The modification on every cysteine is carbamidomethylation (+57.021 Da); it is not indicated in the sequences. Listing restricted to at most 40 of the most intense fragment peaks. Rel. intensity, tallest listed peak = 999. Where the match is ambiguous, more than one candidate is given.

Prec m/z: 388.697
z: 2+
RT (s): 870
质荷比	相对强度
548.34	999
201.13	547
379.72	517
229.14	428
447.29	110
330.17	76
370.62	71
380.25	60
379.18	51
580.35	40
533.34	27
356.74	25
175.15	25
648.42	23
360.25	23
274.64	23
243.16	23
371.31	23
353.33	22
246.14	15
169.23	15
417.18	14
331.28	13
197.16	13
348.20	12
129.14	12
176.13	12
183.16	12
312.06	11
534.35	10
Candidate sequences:
- DITSNAR - 0.99
Formula: C30H53N11O13; Calculated monoisotopic mass: 775.3824 Da; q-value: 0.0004; From protein: Heat shock protein 70 (AB1Y20_016190, A0AB34IEN1); Protein positions: 258-264; Stretches of unproven order: D1-I2
Annotated peaks: [(548.34, "y5"), (201.13, "a2"), (379.72, "precursor-H2O++"), (229.14, "b2"), (447.29, "y4"), (330.17, "b3"), (175.15, "y1"), (360.25, "y3"), (274.64, "y5++"), (246.14, "y2"), (417.18, "b4")]

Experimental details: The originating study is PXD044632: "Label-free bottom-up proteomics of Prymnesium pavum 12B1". The sample under study is from Prymnesium parvum. Recorded for this sample: strain: 12B1; material: lyophilized cell pellet; extract: tryptic peptides (urea/SDS lysate). The peptides come from proteins digested with trypsin. Mass spectrometer Orbitrap Fusion, fragmentation CID. Fragments were measured at unit resolution, so match them within 0.5 m/z.